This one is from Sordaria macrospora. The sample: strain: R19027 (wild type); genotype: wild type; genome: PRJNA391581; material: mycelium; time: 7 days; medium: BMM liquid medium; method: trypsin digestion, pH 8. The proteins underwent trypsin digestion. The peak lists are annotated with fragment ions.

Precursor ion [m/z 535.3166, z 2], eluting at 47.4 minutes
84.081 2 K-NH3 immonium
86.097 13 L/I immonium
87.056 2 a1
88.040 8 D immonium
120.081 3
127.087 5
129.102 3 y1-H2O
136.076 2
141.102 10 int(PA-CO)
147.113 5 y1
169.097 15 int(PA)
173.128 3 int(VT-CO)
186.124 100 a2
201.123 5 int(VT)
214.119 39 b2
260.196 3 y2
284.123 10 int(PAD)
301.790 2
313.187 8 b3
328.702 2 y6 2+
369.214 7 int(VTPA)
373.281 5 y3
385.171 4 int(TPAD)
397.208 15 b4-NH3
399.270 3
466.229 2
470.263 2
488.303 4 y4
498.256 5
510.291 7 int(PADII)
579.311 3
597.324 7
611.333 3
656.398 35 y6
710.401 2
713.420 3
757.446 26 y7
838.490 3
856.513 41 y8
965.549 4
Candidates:
1) NVVTPADIIK (confidence 0.99)
Mods: none
Formula: C48H84N12O15
Calculated mass: 1068.6179 Da
Explained intensity: 89%
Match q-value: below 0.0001
Protein match: HAD-superfamily subfamily IIA hydrolase (SMACR_02898, A0A8S8ZH36)
Position in protein: 194-203
Taxon: Sordaria macrospora
Measured neutral mass: 1068.619 Da
Order not fixed by the main ion series: N1-V2, P5-A6